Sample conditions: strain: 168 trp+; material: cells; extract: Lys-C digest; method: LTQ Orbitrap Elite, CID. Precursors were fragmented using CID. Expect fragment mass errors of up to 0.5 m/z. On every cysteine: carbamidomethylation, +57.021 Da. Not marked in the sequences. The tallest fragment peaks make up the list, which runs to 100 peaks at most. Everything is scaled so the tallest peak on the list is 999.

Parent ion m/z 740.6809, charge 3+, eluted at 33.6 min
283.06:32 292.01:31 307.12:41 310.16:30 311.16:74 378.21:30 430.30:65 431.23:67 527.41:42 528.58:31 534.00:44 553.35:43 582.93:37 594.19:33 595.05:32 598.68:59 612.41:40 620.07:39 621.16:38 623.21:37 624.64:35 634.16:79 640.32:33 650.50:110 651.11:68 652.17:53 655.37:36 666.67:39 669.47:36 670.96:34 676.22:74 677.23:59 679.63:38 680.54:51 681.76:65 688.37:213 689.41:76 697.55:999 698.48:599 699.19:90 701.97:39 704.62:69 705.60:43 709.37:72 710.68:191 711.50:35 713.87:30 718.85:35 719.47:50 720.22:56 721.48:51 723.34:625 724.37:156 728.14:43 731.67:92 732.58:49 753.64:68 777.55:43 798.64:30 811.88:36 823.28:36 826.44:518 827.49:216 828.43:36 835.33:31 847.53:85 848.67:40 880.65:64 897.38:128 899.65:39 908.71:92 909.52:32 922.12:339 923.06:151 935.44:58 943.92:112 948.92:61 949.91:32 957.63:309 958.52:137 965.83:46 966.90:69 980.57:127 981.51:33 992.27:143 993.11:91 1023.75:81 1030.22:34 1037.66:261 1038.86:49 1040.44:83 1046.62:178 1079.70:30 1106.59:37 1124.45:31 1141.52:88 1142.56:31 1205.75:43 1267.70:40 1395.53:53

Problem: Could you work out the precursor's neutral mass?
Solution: 2219.021 Da, calculated as (m/z − 1.00728) × 3.

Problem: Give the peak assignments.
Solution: b7 or y12++ 697.55, b8 826.44, b17++ 922.12, b18++ 957.63, b19++ 1037.66, b8 isotope 827.49, y16++ 897.38, b10 980.57, y17+++ 650.50, b14++ 699.19, y9 1141.52, y15++ 847.53, y8 1040.44, y18-H2O++ 1023.75, b15++ 777.55, b5 527.41, y2 307.12, y14++ 811.88, b13++ 670.96, b10 isotope 981.51, y9-NH3 1124.45, y9 isotope 1142.56, b11 1079.70, y3 378.21

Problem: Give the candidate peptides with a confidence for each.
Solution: VGDRVAVEPGVTCGRCEACK
How sure: firm